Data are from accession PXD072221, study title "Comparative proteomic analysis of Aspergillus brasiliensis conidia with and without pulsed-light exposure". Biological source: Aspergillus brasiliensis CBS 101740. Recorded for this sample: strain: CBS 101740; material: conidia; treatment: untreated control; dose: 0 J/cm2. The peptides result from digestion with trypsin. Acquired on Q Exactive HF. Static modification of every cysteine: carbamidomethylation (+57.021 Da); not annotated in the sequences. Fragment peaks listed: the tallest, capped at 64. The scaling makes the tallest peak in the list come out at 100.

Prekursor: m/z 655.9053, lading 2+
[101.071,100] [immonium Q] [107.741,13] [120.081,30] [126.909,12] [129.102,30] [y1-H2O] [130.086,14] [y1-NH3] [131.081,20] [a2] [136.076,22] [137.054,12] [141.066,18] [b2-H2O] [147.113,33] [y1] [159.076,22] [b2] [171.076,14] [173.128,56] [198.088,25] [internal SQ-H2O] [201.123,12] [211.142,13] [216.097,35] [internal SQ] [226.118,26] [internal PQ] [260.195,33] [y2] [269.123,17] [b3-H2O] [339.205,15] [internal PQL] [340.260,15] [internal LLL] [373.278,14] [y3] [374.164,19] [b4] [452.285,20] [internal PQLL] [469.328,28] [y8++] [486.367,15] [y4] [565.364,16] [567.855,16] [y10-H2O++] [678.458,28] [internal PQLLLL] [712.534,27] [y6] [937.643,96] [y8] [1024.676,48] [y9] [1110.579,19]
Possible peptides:
  ASQSPQLLLLLK | near certain
Modified residues: none
Formula: C60H107N15O17
Matched intensity: 77%
Backbone bonds with an ion: 8 of 11
Protein match: Ankyrin repeat protein nuc-2 (ASPBRDRAFT_56070, A0A1L9UIL8)
Protein's organism: Aspergillus brasiliensis